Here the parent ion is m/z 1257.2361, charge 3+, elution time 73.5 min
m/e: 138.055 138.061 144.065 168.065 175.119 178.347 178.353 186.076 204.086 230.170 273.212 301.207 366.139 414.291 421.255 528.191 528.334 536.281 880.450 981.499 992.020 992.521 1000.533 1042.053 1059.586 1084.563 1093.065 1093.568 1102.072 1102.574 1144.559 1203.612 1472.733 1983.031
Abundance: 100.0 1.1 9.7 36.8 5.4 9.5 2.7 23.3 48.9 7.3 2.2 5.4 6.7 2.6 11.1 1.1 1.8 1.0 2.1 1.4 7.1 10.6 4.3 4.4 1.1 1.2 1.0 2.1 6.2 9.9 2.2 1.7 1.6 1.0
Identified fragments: y_1 +R = 175.12 | y_3 +FV = 421.26 | y_4 +D = 536.28 | y_8 = 880.45 | y_9 +T = 981.50 | y_10 +Y = 1144.56 | y_14 = 1472.73 | b_1 +(tmt)-A = 301.21 | b_2 +L = 414.29 | b_3 +N = 528.33 | a_1 = 273.21 | HexNAc fragment oxonium = 138.06 | HexNAc fragment oxonium = 144.07 | HexNAc-2H2O oxonium = 168.07 | HexNAc-H2O oxonium = 186.08 | HexNAc oxonium = 204.09 | HexHexNAc oxonium = 366.14 | Hex2HexNAc oxonium = 528.19 | Y0^2+ = 1000.53 | Y1^2+ = 1102.07 | Y2^2+ = 1203.61 | intact tag = 230.17 | Y1^2+ iso1 = 1102.57
Match: (tmt)-ALNGSALYTGSSLDFVR with an N-glycan of about 1769 Da, composition not settled, taking the precursor as the M+1 isotope peak
Confidence: 90%
Next best: -

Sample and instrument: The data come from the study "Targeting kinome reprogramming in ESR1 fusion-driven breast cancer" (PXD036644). Organisms in this study: Homo sapiens and Mus musculus. Sample conditions: material: patient-derived xenograft tumor; clinical group: ER-positive breast cancer; fraction: 05. Enzymatic digestion was performed using trypsin. Instrument and fragmentation method: LTQ Orbitrap, HCD.